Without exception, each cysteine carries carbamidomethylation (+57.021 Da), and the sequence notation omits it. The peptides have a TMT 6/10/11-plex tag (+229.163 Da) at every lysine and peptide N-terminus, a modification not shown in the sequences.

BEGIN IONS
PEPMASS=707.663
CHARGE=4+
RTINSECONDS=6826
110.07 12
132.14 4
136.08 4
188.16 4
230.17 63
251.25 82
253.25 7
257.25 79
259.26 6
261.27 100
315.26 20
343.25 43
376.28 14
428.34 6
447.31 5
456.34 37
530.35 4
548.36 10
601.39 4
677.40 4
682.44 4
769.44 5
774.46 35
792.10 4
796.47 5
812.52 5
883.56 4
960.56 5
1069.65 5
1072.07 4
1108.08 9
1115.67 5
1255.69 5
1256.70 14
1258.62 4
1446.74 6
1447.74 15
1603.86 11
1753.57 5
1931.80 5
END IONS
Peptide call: LLPEGGAKPYNDLARPETAK - 99%
Mods: only the fixed ones | Chemical formula: C119[13C]12H214N29[15N]3O36 | Calculated monoisotopic mass: 2826.6212 Da | Backbone bonds with an ion: 10 of 19 | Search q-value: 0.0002 | Source protein: UTP--glucose-1-phosphate uridylyltransferase (MGAL_10B071031, A0A8B6ET33) | Residues: 95-114 | Species: Mytilus galloprovincialis | Stretches of unproven order: P3-E4, A7-K8, P9-R15
Fragment annotation:
- 230.17: tag ion
- 343.25: b1
- 456.34: b2
- 774.46: y5
- 315.26: a1
- 376.28: y1
- 1603.86: y12
- 548.36: y3
- 428.34: a2
- 447.31: y2
- 769.44: int PEGGAK
- 796.47: b6
- 530.35: y3-H2O
- 682.44: b4
- 136.08: imm Y
- 677.40: y4

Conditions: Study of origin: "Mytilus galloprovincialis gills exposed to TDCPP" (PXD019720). The sample is from Mytilus galloprovincialis. Sample conditions: run type: fraction series; material: gills; mixed conditions: control, solvent control (acetone) and TDCPP 10 µg/L at 7 and 28 days; extract: high pH reversed-phase peptide fraction; fraction: fraction 7. The proteins underwent trypsin digestion. Instrument | LTQ Orbitrap Elite.